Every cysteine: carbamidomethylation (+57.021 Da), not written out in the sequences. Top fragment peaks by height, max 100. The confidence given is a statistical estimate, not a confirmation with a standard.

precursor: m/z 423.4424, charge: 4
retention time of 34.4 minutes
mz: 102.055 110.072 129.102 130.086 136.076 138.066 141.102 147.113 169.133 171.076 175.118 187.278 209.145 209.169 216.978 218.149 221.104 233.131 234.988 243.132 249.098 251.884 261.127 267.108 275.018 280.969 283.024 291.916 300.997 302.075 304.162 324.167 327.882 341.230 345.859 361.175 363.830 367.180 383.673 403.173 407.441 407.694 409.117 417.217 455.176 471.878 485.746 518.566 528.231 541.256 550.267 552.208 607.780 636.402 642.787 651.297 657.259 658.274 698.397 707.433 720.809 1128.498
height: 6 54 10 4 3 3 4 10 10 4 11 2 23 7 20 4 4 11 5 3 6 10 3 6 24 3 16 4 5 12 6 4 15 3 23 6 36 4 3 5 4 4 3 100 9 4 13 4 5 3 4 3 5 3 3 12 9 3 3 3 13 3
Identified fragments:
102.055  immonium E
110.072  immonium H
175.118  y1
233.131  a2
261.127  b2
304.162  y2
324.167  y7³⁺
367.180  y8³⁺
407.441  prec-CH4SO⁴⁺
407.694  prec-CH4SO⁴⁺ isotope
417.217  y6²⁺
485.746  y7²⁺
528.231  b5-CH4SO
550.267  y8²⁺
607.780  y9²⁺
642.787  y10-NH3²⁺
651.297  y10²⁺
Sequence: M[+15.9949]LESDEHPFREER
Assignment confidence: almost certain, 99%
PTMs: oxidation on M1
Chemical formula: C70H107N21O26S
Precursor error: -0.7 ppm
Intensity explained: 41%
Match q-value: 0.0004

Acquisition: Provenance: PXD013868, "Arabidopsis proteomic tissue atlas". The sample derives from Arabidopsis thaliana. Sample details: strain: Columbia-0; genotype: wild type. Proteins were proteolysed with trypsin. For these measurements the instrument was Q Exactive HF and fragmentation was done by HCD.